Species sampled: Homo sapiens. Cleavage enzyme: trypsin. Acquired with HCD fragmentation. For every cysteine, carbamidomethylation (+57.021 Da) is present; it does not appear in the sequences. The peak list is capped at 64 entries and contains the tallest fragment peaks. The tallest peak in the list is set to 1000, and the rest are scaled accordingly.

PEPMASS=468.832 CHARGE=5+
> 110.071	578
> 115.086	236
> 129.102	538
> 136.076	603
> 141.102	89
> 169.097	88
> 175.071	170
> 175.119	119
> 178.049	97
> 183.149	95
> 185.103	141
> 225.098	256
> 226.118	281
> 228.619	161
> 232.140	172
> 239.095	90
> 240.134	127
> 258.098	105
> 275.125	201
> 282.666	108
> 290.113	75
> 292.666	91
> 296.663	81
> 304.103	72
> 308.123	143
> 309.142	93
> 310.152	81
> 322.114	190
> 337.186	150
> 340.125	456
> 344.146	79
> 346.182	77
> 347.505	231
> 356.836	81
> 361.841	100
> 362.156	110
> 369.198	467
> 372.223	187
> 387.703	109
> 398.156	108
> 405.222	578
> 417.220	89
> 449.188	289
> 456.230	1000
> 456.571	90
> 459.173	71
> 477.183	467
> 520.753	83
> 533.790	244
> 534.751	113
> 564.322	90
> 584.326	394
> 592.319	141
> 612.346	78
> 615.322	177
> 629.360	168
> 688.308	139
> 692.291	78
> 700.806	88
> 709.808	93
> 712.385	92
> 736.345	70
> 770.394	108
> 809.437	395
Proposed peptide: DSHHPARTAHYGSLPQKSHGR isolated at M+1
Confidence in the match: fairly confident
Other contenders: -
Calculated mass: 2338.1428 Da | Intensity explained: 69% | Cleavages seen: 12 of 20 | Protein: Myelin basic protein (MBP, P02686) | Residues: 193-213 | Protein's organism: Homo sapiens
Explained peaks: {"imm. H": 110.07, "imm. Y": 136.08, "internal PA-CO": 141.10, "internal PA": 169.10, "a2": 175.07, "y1": 175.12, "y3^2": 185.10, "internal SH": 225.10, "internal PQ": 226.12, "y4^2": 228.62, "y2": 232.14, "b4^2": 239.10, "internal HH": 275.13, "internal YGS-H2O": 290.11, "y5^2": 292.67, "internal YGS": 308.12, "internal TAH": 310.15, "b3-H2O": 322.11, "y9^3": 337.19, "b3": 340.13, "internal SHH-H2O": 344.15, "internal SHH": 362.16, "y3": 369.20, "y7^2": 405.22, "a4": 449.19, "y4": 456.23, "b4-H2O": 459.17, "b4": 477.18, "y10^2": 533.79, "y5": 584.33, "y11^2": 615.32, "b13-NH3^2": 700.81, "y6": 712.39, "y7": 809.44}